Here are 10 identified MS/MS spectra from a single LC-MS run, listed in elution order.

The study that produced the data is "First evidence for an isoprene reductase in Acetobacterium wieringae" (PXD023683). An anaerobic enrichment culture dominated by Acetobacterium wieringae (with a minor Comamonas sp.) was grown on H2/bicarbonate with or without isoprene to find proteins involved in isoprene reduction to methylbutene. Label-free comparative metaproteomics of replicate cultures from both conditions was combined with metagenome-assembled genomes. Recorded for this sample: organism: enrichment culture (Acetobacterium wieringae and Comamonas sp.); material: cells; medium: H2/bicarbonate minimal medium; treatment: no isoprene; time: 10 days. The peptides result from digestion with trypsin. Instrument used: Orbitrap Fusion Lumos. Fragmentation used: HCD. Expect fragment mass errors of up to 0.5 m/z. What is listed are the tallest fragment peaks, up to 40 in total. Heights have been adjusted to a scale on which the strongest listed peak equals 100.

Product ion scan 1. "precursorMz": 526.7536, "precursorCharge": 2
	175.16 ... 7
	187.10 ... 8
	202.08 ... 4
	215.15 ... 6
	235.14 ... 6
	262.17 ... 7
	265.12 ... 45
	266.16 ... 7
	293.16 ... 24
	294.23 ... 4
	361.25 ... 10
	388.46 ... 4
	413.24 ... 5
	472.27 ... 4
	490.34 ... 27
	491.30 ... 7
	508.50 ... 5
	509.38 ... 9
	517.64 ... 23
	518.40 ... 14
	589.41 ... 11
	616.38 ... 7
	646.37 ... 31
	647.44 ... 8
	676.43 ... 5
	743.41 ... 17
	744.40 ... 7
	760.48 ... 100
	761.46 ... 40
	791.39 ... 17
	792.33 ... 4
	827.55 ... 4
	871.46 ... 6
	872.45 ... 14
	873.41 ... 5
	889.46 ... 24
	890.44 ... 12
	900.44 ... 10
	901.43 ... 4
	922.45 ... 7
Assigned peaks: y1 175.16; y2 262.17; a2 265.12; b2 293.16; y3 361.25; y4-H2O 472.27; y4 490.34; y4 iso1 491.30; precursor-H2O^2+ 517.64; y5 589.41; y6 646.37; y6 iso1 647.44; y7-NH3 743.41; y7-NH3 iso1 744.40; y7 760.48; y7 iso1 761.46; b7 791.39; b7 iso1 792.33; y8-H2O 871.46; y8-NH3 872.45; y8-NH3 iso1 873.41; y8 889.46; y8 iso1 890.44
Peptide: YENGVEVSR
Confidence: 0.99
Modified residues: none

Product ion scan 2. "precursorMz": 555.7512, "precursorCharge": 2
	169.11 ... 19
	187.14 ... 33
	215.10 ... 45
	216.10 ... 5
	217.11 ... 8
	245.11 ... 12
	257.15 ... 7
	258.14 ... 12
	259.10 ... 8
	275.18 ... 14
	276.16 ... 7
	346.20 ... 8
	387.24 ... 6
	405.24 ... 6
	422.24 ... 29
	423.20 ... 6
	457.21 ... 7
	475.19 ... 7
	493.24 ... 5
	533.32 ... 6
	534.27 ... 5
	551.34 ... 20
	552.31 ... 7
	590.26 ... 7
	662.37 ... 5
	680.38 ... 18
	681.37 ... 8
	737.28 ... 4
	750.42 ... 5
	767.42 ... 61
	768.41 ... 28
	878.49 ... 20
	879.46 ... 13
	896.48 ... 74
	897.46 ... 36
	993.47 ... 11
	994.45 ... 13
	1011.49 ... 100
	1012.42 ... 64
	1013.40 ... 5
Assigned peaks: a2 187.14; b2 215.10; y2-H2O 257.15; y2-NH3 258.14; y2 275.18; y3-NH3 405.24; y3 422.24; y3 iso1 423.20; y4-H2O 533.32; y4 551.34; y4 iso1 552.31; y5-H2O 662.37; y5 680.38; y5 iso1 681.37; y6-NH3 750.42; y6 767.42; y6 iso1 768.41; y7-H2O 878.49; y7 896.48; y7 iso1 897.46; y8-H2O 993.47; y8-NH3 994.45; y8 1011.49; y8 iso1 1012.42
Peptide: VDESEEFQK
Confidence: 0.99
Modified residues: none

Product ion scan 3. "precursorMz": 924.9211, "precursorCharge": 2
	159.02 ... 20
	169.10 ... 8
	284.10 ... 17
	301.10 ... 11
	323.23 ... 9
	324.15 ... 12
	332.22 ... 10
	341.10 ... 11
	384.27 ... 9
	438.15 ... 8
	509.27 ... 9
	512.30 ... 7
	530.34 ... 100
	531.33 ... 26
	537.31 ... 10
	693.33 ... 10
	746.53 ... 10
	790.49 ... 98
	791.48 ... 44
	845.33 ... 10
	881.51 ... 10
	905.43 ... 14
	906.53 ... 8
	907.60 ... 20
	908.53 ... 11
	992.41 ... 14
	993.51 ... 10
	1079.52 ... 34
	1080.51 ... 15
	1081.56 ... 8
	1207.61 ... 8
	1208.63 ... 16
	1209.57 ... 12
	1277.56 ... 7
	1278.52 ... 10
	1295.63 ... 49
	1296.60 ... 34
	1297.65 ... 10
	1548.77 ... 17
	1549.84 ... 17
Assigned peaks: b2-NH3 284.10; b2 301.10; y3 332.22; b3-NH3 341.10; b4-NH3 438.15; y5-H2O 512.30; y5 530.34; y5 iso1 531.33; b5-NH3 537.31; y6 693.33; y14^2+ 746.53; y7 790.49; y7 iso1 791.48; y8 905.43; y8 iso1 906.53; y9 992.41; y9 iso1 993.51; y10 1079.52; y10 iso1 1080.51; y11 1208.63; y11 iso1 1209.57; y12-H2O 1277.56; y12-NH3 1278.52; y12 1295.63; y12 iso1 1296.60; y15 1548.77; y15 iso1 1549.84
Peptide: WNGPVSESSDPYPTGQK
Confidence: 0.99
Modified residues: none

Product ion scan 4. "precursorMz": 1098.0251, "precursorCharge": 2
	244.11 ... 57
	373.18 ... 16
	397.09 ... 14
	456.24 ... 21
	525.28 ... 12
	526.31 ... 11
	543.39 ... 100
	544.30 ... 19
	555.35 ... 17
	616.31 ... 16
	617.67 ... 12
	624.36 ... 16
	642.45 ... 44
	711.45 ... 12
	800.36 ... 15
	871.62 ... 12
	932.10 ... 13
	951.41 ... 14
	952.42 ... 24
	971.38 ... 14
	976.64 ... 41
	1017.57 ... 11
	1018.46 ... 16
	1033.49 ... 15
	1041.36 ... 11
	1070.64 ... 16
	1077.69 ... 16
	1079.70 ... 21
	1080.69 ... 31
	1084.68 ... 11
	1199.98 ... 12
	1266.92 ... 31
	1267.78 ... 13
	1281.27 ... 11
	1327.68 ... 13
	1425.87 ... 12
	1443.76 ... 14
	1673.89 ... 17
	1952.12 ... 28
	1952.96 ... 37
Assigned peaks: y2 244.11; y5 616.31; b5 624.36; y6-H2O 711.45; y8 971.38; b16^2+ 976.64; y9 1070.64; y11 1327.68; y12-NH3 1425.87; b16 1952.12; b16 iso1 1952.96
Peptide: FDEMTEDEKVEIIKEDPK
Confidence: 0.90
Modified residues: none

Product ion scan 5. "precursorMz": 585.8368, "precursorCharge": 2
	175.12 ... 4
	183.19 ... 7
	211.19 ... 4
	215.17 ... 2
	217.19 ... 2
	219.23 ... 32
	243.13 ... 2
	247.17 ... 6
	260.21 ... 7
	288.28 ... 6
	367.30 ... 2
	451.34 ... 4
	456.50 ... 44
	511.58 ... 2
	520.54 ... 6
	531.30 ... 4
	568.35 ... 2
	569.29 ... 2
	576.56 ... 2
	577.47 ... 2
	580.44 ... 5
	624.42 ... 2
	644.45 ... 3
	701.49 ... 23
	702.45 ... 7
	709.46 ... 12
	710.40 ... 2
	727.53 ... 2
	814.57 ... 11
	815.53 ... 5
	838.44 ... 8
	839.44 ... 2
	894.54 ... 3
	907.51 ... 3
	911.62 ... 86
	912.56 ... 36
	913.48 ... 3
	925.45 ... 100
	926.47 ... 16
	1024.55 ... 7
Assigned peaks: y1 175.12; b2 260.21; y2 288.28; y8^2+ 456.50; y9^2+ 520.54; y4 531.30; y5 644.45; y6 701.49; y6 iso1 702.45; y7 814.57; y7 iso1 815.53; y8-NH3 894.54; y8 911.62; y8 iso1 912.56
Peptide: MKPLGLNEIR
Confidence: 0.99
Modified residues: none

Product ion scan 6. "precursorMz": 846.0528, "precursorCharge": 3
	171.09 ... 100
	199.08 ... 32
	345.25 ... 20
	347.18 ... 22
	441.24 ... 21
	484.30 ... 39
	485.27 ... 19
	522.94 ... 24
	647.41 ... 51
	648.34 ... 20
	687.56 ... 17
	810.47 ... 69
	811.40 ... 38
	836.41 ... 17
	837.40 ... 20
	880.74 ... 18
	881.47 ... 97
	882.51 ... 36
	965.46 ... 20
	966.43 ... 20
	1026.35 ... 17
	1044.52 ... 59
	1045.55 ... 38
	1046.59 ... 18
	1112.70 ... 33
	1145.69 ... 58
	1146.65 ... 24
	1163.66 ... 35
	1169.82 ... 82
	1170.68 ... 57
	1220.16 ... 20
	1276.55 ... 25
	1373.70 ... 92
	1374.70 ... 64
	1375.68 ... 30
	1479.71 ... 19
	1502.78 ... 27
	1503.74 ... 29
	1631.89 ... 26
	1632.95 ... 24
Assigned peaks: a2 171.09; b2 199.08; y3 347.18; y7^2+ 441.24; y4 484.30; y8^2+ 522.94; y5 647.41; y5 iso1 648.34; y11^2+ or b13-H2O^2+ 687.56; y6 810.47; y6 iso1 811.40; y14^2+ 880.74; y7 881.47; y7 iso1 882.51; y17^2+ 1026.35; y8 1044.52; y8 iso1 1045.55; y9 1145.69; y9 iso1 1146.65; b11 1163.66; y20^2+ 1169.82; y10 1276.55; y11 1373.70; y11 iso1 1374.70; y12 1502.78; y12 iso1 1503.74; y13 1631.89; y13 iso1 1632.95
Peptide: VVDGDGFSKEEPMTYAYYHATR
Confidence: 0.99
Modified residues: none

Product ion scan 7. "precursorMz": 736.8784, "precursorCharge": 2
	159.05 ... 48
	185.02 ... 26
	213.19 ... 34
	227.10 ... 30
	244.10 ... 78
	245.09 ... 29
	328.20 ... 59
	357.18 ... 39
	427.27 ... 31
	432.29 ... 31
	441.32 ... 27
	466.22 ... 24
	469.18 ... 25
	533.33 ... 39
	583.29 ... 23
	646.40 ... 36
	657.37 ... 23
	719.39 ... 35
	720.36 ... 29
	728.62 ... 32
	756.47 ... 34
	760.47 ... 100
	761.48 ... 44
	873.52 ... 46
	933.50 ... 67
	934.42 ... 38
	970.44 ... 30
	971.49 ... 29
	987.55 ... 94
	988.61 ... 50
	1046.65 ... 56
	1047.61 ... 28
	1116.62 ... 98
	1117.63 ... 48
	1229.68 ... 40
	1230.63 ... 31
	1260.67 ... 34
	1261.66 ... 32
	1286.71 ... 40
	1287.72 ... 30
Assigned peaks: b2-NH3 227.10; b2 244.10; b3 357.18; y3 432.29; y4 533.33; b5-NH3 583.29; y5 646.40; y6 760.47; y6 iso1 761.48; y7 873.52; y8 987.55; y8 iso1 988.61; y9 1116.62; y9 iso1 1117.63; y10 1229.68; y10 iso1 1230.63; y11 1286.71; y11 iso1 1287.72
Peptide: WGLENLNLTQER
Confidence: 0.99
Modified residues: none

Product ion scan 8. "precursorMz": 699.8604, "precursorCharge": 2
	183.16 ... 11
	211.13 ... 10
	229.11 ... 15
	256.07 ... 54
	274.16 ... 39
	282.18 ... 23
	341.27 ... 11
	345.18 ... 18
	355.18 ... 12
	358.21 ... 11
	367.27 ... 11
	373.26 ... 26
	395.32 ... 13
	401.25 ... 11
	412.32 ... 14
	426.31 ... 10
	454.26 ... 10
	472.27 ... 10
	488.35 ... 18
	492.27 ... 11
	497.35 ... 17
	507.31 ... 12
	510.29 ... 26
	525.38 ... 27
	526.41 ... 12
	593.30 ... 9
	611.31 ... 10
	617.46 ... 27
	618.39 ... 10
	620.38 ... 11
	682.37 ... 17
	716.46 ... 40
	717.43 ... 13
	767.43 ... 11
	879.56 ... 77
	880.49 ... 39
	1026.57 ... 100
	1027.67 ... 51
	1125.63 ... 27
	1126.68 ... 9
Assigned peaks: b3-H2O 256.07; b3 274.16; a4 345.18; b4-H2O 355.18; b4 or y3 373.26; y4 488.35; a5 492.27; y5 617.46; y5 iso1 618.39; y6 716.46; y6 iso1 717.43; y7 879.56; y7 iso1 880.49; y8 1026.57; y8 iso1 1027.67; y9 1125.63; y9 iso1 1126.68
Peptide: GSEVFYVEDLLK
Confidence: 0.99
Modified residues: none

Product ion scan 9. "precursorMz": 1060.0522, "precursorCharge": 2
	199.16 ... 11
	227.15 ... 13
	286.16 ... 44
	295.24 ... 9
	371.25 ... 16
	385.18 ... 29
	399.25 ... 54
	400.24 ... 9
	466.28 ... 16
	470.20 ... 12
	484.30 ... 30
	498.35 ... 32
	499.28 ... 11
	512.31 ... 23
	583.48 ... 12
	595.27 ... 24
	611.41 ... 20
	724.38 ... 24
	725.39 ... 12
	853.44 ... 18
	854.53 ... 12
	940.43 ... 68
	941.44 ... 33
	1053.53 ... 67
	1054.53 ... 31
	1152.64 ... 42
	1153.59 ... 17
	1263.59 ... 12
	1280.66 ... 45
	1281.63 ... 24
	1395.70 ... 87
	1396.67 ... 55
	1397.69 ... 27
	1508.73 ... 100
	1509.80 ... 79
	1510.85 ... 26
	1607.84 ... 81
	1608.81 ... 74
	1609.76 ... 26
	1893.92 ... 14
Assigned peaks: a2 199.16; b2 227.15; y2-NH3 286.16; a4 371.25; b4 399.25; b4 iso1 400.24; y3 466.28; a5 484.30; b5 512.31; a6 583.48; y4 595.27; b6 611.41; y5 724.38; y5 iso1 725.39; y6 853.44; y6 iso1 854.53; y7 940.43; y7 iso1 941.44; y8 1053.53; y8 iso1 1054.53; y9 1152.64; y9 iso1 1153.59; y10-NH3 1263.59; y10 1280.66; y10 iso1 1281.63; y11 1395.70; y11 iso1 1396.67; y12 1508.73; y12 iso1 1509.80; y13 1607.84; y13 iso1 1608.81
Peptide: ILDGIVLDQVISEEEYQR
Confidence: 0.99
Modified residues: none

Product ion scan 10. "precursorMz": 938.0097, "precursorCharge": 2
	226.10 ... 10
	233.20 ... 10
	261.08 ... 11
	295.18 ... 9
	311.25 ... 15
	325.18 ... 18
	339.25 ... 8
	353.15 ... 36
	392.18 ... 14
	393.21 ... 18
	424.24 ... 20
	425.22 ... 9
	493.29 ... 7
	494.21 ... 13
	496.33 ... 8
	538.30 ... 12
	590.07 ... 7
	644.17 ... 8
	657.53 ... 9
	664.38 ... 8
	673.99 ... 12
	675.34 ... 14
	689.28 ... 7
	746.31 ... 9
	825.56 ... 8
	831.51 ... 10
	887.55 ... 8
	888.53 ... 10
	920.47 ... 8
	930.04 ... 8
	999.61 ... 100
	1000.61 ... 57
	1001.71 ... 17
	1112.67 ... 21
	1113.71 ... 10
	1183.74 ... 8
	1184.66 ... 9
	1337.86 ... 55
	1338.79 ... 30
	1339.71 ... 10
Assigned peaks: a3 226.10; a4 325.18; b4 353.15; y3 393.21; b5 424.24; b6 538.30; a8 664.38; b8-NH3 675.34; b9-NH3 746.31; y7 831.51; y9 999.61; y9 iso1 1000.61; y10 1112.67; y10 iso1 1113.71; y11 1183.74; y13 1337.86; y13 iso1 1338.79
Peptide: [Gln->pyro-Glu]-QAAVANPGAIPAPLLDFAR
Confidence: 0.90
Modified residues: cyclisation to pyroglutamate on the N-terminus